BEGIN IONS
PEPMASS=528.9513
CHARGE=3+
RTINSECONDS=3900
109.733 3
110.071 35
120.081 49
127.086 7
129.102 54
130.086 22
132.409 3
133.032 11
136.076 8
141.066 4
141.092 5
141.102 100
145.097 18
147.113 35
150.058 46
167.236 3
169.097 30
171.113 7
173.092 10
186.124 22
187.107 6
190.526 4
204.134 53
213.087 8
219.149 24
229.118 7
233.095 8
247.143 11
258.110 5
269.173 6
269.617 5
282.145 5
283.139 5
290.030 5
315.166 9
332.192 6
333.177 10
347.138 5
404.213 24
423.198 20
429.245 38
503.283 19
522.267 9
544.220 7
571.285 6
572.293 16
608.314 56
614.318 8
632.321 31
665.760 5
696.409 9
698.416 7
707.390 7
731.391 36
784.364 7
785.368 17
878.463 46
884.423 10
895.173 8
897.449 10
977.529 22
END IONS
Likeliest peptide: (+57.02)-KPTSHVFVEVAEGK [likely] or K(+57.02)PTSHVFVEVAEGK [unlikely]
The fragments leave the site open.
Protein match: Large ribosomal subunit protein uL22 (rplV, P56047)
Protein positions: 93-106
Species: Helicobacter pylori
Observed mass: 1583.832 Da
Marked peaks for the leading candidate: immonium H (110.07); immonium F (120.08); y(1)-18 (129.10); y(1)-17 (130.09); y(1) (147.11); internal-VA (171.11); b(1) (186.12); y(2)-17 (187.11); y(2) (204.13); internal-VF-28 (219.15); internal-VE (229.12); internal-VF (247.14); internal-AEG (258.11); y(3)-18 (315.17); y(3) (333.18); y(4) (404.21); internal-PTSH (423.20); y(5) (503.28); internal-PTSHV (522.27); b(5) (608.31); y(6)-18 (614.32); y(6) (632.32); b(6) (707.39); y(7) (731.39); y(8) (878.46); y(9) (977.53)

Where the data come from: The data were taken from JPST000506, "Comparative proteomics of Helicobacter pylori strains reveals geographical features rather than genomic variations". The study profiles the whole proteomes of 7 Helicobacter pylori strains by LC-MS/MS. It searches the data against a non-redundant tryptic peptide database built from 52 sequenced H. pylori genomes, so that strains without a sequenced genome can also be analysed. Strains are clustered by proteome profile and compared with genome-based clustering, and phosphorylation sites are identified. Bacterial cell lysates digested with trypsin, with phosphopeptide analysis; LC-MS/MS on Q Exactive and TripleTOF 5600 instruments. Sample conditions: organism: Helicobacter pylori. Cleavage enzyme: trypsin.